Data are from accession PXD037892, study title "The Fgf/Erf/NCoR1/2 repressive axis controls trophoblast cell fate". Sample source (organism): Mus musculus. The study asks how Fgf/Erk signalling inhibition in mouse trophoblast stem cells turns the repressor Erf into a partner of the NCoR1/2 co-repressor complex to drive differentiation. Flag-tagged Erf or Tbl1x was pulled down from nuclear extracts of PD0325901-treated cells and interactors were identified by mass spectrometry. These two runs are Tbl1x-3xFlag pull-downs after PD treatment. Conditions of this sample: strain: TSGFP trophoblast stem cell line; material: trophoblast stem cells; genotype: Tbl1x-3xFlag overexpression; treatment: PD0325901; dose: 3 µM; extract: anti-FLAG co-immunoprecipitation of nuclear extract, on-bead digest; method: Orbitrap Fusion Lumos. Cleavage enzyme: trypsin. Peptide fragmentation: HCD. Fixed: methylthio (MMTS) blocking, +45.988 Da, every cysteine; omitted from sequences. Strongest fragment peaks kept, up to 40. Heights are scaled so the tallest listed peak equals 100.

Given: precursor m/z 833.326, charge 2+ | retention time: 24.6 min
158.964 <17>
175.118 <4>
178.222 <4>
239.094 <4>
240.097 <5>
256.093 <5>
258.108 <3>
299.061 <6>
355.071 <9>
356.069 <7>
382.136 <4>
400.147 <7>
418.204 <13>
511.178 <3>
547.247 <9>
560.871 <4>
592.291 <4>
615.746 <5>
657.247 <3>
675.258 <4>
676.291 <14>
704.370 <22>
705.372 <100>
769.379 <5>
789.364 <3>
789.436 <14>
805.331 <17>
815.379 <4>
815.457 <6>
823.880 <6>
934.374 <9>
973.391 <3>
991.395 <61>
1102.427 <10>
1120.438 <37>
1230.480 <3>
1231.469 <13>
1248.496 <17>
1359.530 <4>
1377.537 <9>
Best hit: GSGSEQEGEEEEGGER
Conf.: 0.99
Modifications: none | Share of listed intensity explained: 52% | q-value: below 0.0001 | Measured neutral mass: 1664.637 Da | Order taken from the database: G1-S4, G13-E15
Fragment matches:
175.118,y1
240.097,internal EQ-H2O
258.108,internal EQ
400.147,b5-H2O
418.204,y4
547.247,y5
615.746,y11-H2O(2+)
657.247,b7-H2O
675.258,b7
676.291,y6
805.331,y7
934.374,y8
973.391,y9-H2O
991.395,y9
1102.427,y10-H2O
1120.438,y10
1230.480,y11-H2O
1231.469,y11-NH3
1248.496,y11
1359.530,y12-H2O
1377.537,y12